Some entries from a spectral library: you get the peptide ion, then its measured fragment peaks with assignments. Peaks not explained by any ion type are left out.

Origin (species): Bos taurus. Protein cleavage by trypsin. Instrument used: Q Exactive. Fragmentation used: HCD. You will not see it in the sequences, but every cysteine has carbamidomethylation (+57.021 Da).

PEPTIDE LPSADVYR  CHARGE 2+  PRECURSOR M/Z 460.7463
> 175.119 (540) (y1)
> 183.149 (140) (a2)
> 404.203 (999) (y7++)
> 419.240 (820) (y3-H2O)
> 437.251 (134) (y3)
> 452.237 (242) (precursor-NH3++)
> 623.316 (298) (y5)
> 710.347 (840) (y6)
> 807.398 (542) (y7)
Match confidence: near certain, 99%

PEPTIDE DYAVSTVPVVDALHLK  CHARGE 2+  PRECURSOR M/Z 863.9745
> 147.113 (55) (y1)
> 171.113 (28) (int AV)
> 187.107 (24) (int VS)
> 197.128 (48) (int VP)
> 235.110 (24) (int YA)
> 251.103 (79) (a2)
> 279.098 (247) (b2)
> 296.196 (45) (int VPV)
> 350.135 (413) (b3)
> 395.267 (37) (int VPVV)
> 397.256 (56) (y3)
> 421.210 (34) (a4)
> 449.205 (195) (b4)
> 496.300 (45) (y9++)
> 581.381 (37) (y5)
> 619.272 (88) (b6-H2O)
> 718.343 (103) (b7-H2O)
> 991.594 (999) (y9)
> 1090.656 (134) (y10)
> 1191.706 (79) (y11)
> 1278.741 (301) (y12)
Match confidence: near certain, 99%